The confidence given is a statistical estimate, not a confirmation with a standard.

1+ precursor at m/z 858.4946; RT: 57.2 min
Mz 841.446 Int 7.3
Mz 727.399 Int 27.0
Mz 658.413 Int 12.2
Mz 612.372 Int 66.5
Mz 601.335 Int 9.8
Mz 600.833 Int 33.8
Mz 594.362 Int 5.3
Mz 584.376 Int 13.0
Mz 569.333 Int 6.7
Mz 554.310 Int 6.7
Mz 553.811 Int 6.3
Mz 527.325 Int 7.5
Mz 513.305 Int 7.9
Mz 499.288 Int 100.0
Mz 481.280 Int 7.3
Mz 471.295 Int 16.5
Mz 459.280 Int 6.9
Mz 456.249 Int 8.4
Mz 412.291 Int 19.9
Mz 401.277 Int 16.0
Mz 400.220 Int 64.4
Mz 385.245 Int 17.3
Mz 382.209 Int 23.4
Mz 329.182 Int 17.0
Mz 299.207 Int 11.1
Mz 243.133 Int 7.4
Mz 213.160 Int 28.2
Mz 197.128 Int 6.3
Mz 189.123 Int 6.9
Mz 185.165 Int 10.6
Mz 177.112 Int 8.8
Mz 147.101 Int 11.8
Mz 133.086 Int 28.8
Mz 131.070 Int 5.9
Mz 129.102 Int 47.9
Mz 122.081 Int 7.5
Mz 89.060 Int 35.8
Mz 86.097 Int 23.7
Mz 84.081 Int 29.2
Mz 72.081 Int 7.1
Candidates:
* AEKAVIDL (prob. 0.85)
* EAKAVIDI (prob. 0.15)
More than one sequence is compatible with the scan.
Calculated monoisotopic mass: 857.4858 Da; Precursor mass error: +1.7 ppm; Cleavages seen: 6 of 7; Taxon: Homo sapiens; Precursor neutral mass: 857.487 Da
Assignments for the leading candidate: y4 459.280 | y6 658.413 | b3 329.182 | b4 400.220 | b5 499.288 | b6 612.372 | b7 727.399 | b4-H2O 382.209 | b5-H2O 481.280 | b6-H2O 594.362 | a5 471.295 | a6 584.376 | VI-CO internal 185.165 | VI internal 213.160 | KAV internal 299.207 | KAVI internal 412.291 | Imm-V 72.081 | Imm-K-NH3 84.081 | Imm-L/I 86.097

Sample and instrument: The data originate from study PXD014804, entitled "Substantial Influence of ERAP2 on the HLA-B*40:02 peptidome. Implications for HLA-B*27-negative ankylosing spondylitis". The origin of the sample is Homo sapiens. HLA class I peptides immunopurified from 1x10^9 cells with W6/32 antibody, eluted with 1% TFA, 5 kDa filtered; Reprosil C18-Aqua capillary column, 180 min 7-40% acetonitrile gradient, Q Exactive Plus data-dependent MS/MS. Sample conditions: strain: HMy2.C1R transfected with HLA-B*40:02; material: B lymphoblastoid cells; extract: HLA class I-bound peptides (W6/32 immunoaffinity, acid elution). No protease digestion was performed before the peptides were measured. Frag. method: HCD.